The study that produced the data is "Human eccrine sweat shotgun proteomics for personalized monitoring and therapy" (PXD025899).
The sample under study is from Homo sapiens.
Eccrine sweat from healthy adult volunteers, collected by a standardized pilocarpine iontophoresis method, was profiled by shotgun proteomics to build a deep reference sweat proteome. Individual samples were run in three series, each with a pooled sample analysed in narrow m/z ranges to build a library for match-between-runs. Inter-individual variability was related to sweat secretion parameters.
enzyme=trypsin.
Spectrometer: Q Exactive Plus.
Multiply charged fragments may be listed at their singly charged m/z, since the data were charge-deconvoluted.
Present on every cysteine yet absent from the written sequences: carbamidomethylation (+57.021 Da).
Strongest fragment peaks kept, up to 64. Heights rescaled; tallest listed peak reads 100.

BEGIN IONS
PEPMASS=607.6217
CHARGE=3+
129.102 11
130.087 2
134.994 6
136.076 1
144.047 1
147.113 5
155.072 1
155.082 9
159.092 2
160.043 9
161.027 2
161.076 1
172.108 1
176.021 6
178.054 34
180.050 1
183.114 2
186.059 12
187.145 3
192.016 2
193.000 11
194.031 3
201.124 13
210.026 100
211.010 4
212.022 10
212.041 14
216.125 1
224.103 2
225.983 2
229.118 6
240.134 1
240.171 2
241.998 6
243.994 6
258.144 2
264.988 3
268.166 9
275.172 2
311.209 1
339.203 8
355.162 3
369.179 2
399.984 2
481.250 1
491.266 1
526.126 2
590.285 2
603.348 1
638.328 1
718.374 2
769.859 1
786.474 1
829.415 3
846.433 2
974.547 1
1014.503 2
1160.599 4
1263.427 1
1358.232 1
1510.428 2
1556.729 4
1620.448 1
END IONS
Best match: VEGMEDWKQDSQLQK 90%
Chemical formula: C77H121N21O28S | Calculated mass: 1819.8411 Da | Explained intensity: 15% | Bond coverage: 7 of 14 | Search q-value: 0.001 | Protein match: Zinc-alpha-2-glycoprotein (AZGP1, P25311) | Species: Homo sapiens | Measured neutral mass: 1819.843 Da | Specificity: one end was not made by the enzyme
Peak annotations: 129.102 y1-H2O; 130.087 y1-NH3; 147.113 y1; 159.092 Imm-W; 201.124 a2; 229.118 b2; 258.144 a3; 275.172 y2; 603.348 y5; 718.374 y6; 846.433 y7; 1160.599 y9